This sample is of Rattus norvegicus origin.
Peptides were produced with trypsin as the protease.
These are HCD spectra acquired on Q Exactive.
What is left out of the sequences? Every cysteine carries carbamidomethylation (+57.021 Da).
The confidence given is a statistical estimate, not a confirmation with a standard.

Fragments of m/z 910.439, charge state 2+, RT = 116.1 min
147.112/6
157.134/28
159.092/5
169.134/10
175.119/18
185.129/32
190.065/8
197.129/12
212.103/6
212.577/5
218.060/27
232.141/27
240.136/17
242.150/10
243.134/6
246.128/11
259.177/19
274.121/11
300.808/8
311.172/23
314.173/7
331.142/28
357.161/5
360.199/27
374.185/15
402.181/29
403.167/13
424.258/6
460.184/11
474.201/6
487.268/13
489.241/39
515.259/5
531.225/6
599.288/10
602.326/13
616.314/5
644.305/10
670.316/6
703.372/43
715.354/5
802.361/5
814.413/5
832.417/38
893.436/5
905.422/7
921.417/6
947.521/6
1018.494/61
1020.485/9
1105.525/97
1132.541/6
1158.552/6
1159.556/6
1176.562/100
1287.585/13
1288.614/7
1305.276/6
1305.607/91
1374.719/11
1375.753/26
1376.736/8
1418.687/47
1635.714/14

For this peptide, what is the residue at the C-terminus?
It is arginine (R).

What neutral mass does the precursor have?
Using (m/z − 1.00728) × 2, the mass is 1818.863 Da.

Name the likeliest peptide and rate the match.
1) ALGCLEASWETIEQGR	0.99

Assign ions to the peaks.
y_1 175.119 | y_2 232.141 | y_3 360.199 | y_4 489.241 | y_5 602.326 | y_6 703.372 | y_7 832.417 | y_8 1018.494 | y_9 1105.525 | y_10 1176.562 | y_11 1305.607 | y_12 1418.687 | b_2 185.129 | b_3 242.150 | b_4 402.181 | b_5 515.259 | b_6 644.305 | y_7-H2O 814.413 | y_10-H2O 1158.552 | y_11-H2O 1287.585 | a_2 157.134 | a_4 374.185 | a_5 487.268 | a_6 616.314 | internal GC-CO 190.065 | internal GC 218.060 | internal LE 243.134 | internal CL-CO 246.128 | internal CL 274.121 | internal LEA 314.173 | internal LGC 331.142 | internal CLE 403.167 | internal GCLE 460.184 | internal CLEA 474.201 | immonium W 159.092 | y_10-H2O isotope 1159.556

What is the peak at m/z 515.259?
mz=515.259; ion=b_5; description=the first 5 residues (ALGCL), charge 1+

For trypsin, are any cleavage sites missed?
It has none.

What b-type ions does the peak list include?
b2, b3, b4, b5 and b6.

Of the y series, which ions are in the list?
y1, y2, y3, y4, y5, y6, y7, y8, y9, y10, y11 and y12.